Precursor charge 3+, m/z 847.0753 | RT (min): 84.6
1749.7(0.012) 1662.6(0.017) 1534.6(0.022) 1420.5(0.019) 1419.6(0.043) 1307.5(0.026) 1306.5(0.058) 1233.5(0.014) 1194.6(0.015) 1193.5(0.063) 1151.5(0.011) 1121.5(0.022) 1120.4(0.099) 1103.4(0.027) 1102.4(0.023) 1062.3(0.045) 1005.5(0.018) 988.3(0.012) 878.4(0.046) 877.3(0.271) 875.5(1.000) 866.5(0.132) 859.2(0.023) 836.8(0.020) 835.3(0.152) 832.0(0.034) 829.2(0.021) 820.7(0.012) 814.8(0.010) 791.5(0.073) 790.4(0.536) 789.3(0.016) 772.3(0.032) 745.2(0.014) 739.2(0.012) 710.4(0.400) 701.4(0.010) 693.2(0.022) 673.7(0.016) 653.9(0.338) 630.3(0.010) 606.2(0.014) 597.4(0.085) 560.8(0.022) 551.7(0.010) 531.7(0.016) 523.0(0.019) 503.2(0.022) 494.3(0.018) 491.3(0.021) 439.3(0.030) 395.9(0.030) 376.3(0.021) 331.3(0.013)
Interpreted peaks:
376.3  y_1 +K[+229.1629]
491.3  y_2 +D
606.2  y_3 +D
693.2  y_4 +S
790.4  y_5 +P
395.9  y_5^2
877.3  y_6 +S
439.3  y_6^2
503.2  y_7^2 +Q
1120.4  y_8 +D
560.8  y_8^2
1233.5  y_9 +I
1062.3  b_8
1193.5  b_9 +M
597.4  b_9^2
1306.5  b_10 +L
653.9  b_10^2
1419.6  b_11 +I
710.4  b_11^2
1534.6  b_12 +D
832.0  b_13^2 +Q
1749.7  b_14 +S
875.5  b_14^2
772.3  y_5-18
859.2  y_6-18
1102.4  y_8-18
1103.4  y_8-17
866.5  b_14-18^2
791.5  y_5 13C
878.4  y_6 13C
1121.5  y_8 13C
1194.6  b_9 13C
1307.5  b_10 13C
1420.5  b_11 13C
Possible identities:
1. [+229.1629]-TSPDTDSEMLIDQSPSDDK[+229.1629]: secure, 99%
Theoretical neutral mass: 2538.2049 Da | Precursor mass error: -0.3 ppm | Bonds covered: 11 of 18 | From protein: Soluble lamin-associated protein of 75 kDa (Fam169a, Q5XG69) | Protein positions: 486-504 | Species: Mus musculus | Measured neutral mass: 2538.204 Da

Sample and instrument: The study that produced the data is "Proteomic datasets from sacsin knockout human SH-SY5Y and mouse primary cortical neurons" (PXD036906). The specimen is from Mus musculus. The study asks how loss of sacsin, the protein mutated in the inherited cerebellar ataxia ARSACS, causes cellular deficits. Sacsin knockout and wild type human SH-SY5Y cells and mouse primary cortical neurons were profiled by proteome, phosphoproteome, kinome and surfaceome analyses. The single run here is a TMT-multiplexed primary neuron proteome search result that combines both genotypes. Digestion of the proteins employed trypsin. The spectra were recorded with CID fragmentation. Fragments were measured at unit resolution, so match them within 0.5 m/z.